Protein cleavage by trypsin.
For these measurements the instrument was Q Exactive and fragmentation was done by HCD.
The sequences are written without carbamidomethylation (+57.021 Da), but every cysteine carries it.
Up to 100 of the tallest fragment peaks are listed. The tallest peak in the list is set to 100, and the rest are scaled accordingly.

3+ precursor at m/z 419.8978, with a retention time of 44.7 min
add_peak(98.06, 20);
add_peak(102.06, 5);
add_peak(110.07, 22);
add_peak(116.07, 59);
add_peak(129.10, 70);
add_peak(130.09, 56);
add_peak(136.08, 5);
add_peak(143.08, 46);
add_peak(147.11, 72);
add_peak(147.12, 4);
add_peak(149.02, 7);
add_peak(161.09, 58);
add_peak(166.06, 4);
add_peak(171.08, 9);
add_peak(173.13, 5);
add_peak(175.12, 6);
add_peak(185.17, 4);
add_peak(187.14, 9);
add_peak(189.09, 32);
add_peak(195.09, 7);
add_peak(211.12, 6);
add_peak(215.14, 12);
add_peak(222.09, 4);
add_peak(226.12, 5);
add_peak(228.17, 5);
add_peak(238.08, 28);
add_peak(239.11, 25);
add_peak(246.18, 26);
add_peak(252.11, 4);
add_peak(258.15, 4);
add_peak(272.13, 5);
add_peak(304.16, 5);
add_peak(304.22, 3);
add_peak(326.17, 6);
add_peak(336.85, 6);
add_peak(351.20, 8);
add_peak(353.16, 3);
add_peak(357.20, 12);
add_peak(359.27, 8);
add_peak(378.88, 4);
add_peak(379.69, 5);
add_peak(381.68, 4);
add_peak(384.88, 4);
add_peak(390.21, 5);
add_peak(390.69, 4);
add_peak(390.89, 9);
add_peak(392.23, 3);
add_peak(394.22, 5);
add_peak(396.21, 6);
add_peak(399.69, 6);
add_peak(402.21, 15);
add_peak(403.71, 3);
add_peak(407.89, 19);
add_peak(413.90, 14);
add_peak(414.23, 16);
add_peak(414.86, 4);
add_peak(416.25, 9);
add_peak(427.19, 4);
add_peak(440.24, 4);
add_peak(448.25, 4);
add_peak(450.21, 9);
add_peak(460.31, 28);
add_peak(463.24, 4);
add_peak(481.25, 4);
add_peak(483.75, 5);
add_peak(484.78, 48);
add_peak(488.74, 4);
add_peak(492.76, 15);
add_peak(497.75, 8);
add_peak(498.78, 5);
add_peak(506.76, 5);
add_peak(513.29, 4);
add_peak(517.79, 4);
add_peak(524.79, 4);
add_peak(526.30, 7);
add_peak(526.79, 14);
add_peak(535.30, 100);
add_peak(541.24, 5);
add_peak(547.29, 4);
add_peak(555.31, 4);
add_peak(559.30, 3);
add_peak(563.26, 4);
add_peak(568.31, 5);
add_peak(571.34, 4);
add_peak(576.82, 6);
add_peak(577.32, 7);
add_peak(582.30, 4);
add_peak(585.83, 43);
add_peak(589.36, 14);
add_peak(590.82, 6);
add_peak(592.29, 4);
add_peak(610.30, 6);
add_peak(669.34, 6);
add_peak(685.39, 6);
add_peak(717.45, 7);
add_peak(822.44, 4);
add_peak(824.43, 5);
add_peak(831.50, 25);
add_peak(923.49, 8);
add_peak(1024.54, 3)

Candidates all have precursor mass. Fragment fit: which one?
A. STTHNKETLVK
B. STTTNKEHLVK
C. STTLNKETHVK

A

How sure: 0.99
Fragment matches: {"102.06": "E immonium", "110.07": "H immonium", "129.10": "y1-18", "130.09": "y1-17", "147.11": "y1", "161.09": "a2", "171.08": "b2-18", "187.14": "int. TL-28", "189.09": "b2", "211.12": "int. TH-28", "215.14": "int. TL", "228.17": "y2-18", "239.11": "int. TH", "246.18": "y2", "252.11": "int. HN", "258.15": "int. KE", "272.13": "b3-18", "326.17": "b6-18^2", "353.16": "int. THN", "357.20": "y9^3", "359.27": "y3", "390.69": "b7-18^2", "390.89": "y10^3", "399.69": "b7^2", "413.90": "precursor-18^3", "414.23": "precursor-17^3", "416.25": "y7^2", "427.19": "b4", "450.21": "b8^2", "460.31": "y4", "481.25": "int. THNK", "484.78": "y8^2", "497.75": "b9-18^2", "506.76": "b9^2", "526.30": "y9-18^2", "526.79": "y9-17^2", "535.30": "y9^2", "541.24": "b5", "547.29": "b10-18^2", "571.34": "y5-18", "576.82": "y10-18^2", "577.32": "y10-17^2", "585.83": "y10^2", "589.36": "y5", "669.34": "b6", "717.45": "y6", "831.50": "y7"}